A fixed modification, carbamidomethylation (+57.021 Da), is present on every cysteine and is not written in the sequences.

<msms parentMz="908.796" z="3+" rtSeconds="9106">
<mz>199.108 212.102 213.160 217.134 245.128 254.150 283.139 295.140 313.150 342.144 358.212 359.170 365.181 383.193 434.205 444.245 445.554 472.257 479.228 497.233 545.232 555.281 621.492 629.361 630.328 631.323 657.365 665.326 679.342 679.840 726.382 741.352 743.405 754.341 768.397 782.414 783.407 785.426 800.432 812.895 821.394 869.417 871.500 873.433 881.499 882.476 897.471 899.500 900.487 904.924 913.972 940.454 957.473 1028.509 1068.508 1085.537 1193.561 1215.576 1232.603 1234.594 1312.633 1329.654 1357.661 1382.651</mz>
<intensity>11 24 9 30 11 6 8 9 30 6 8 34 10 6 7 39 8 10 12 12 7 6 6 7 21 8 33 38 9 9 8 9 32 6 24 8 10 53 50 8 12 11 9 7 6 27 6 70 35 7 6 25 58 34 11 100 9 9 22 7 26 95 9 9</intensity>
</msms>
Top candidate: NPFLTGLGVPSPTNPFGAGDQGRPTLN (secure)
Mods: none
Calculated monoisotopic mass: 2723.3667 Da
Backbone bonds with an ion: 16 of 26
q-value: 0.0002
Protein: Epsin-3 (Epn3, Q91W69)
Residues: 523-549
Residues whose order the peaks leave open: N1-P2, T5-G6, P10-S11, P12-N14, G19-D20, G22-R23, P24-N27
Identified fragments: 199.11 [internal-PT], 212.10 [b2], 217.13 [internal-PF-CO], 245.13 [internal-PF], 254.15 [internal-GVP], 295.14 [internal-PTN-H2O], 313.15 [internal-PTN], 342.14 [b3-NH3], 358.21 [internal-PFL], 359.17 [b3], 383.19 [internal-PSPT], 444.25 [y4], 472.26 [b4], 497.23 [internal-PSPTN], 545.23 [internal-PFGAGD], 629.36 [internal-PFLTGL], 630.33 [b6], 657.37 [y6], 665.33 [y13²⁺], 726.38 [b7-NH3], 743.41 [b7], 768.40 [y7-NH3], 782.41 [b8-H2O], 783.41 [b8-NH3], 785.43 [y7], 800.43 [b8], 812.90 [y16-NH3²⁺], 821.39 [y16²⁺], 871.50 [a9], 881.50 [b9-H2O], 882.48 [b9-NH3], 899.50 [b9], 904.92 [y18-NH3²⁺], 940.45 [y9-NH3], 957.47 [y9], 1028.51 [y10], 1068.51 [y11-NH3], 1085.54 [y11], 1215.58 [y12-NH3], 1232.60 [y12], 1312.63 [y13-NH3], 1329.65 [y13]

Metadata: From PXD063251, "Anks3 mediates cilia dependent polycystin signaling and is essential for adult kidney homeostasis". The sample was prepared from Mus musculus. Experimental condition: strain: Pkd1 flox/flox; Pax8rtTA; TetOCre; material: primary kidney cell culture; extract: anti-Anks3 immunoprecipitate, 75 kDa gel band. Protease: trypsin. The experiment used Q Exactive Plus as its mass spectrometer.